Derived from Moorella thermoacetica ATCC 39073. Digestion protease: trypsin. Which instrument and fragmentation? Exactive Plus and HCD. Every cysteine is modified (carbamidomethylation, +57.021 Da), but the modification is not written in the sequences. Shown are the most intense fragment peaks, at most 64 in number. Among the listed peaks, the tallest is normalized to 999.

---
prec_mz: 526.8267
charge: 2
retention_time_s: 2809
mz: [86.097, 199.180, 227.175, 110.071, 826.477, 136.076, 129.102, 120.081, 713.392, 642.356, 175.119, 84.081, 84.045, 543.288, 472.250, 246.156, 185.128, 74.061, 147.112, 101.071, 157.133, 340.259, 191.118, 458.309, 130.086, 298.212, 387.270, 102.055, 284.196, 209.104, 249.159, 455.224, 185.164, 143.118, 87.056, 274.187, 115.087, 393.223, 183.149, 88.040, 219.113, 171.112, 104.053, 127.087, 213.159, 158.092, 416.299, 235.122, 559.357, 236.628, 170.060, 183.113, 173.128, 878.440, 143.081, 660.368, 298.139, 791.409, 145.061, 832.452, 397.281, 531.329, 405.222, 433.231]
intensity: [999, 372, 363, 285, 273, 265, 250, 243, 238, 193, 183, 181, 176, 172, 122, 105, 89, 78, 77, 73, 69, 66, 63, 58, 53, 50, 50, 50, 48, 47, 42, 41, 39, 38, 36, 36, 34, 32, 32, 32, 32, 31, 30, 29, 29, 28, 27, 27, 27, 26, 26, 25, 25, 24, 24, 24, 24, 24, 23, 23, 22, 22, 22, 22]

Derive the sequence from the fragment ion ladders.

Neutral mass 1051.639 Da (precursor m/z 526.8267, 2+).

y ions in order from the C-terminus, measured from water plus a proton (19.018):
y1 175.119: +156.101 = R
y2 246.156: +71.037 = A
y4 472.250: +226.094 = a mass that would fit E + P
y5 543.288: +71.038 = A
y6 642.356: +99.068 = V
y7 713.392: +71.036 = A
y8 826.477: +113.085 = L/I
Taking the last y ion from MH+ leaves 226.17 = a gap consistent with L/I + L/I

b ions, from the N-terminus, starting at a proton (1.007):
b2 227.175: +226.168 = a gap consistent with L/I + L/I
b3 340.259: +113.084 = L/I

Result: <226.168>LAVA<226.094>AR, incomplete where a mass is shown. Mass does not tell L from I, so L stands for either.

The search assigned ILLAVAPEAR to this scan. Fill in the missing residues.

IL accounts for the 226.168 gap (calc. 226.168).
PE accounts for the 226.094 gap (calc. 226.095).
The peptide's calculated mass is 1051.639 Da.

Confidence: 0.99
Annotated peaks:
84.045 imm E-H2O
86.097 imm L/I
102.055 imm E
143.118 int. AV-CO
157.133 int. LA-CO
158.092 y_1-NH3
171.112 int. AV
175.119 y_1
185.128 int. LA
199.180 a_2
227.175 b_2
246.156 y_2
284.196 int. LAV
298.139 int. APE
298.212 int. LLA
340.259 b_3
397.281 int. LLAV
455.224 y_4-NH3
472.250 y_4
543.288 y_5
642.356 y_6
713.392 y_7
826.477 y_8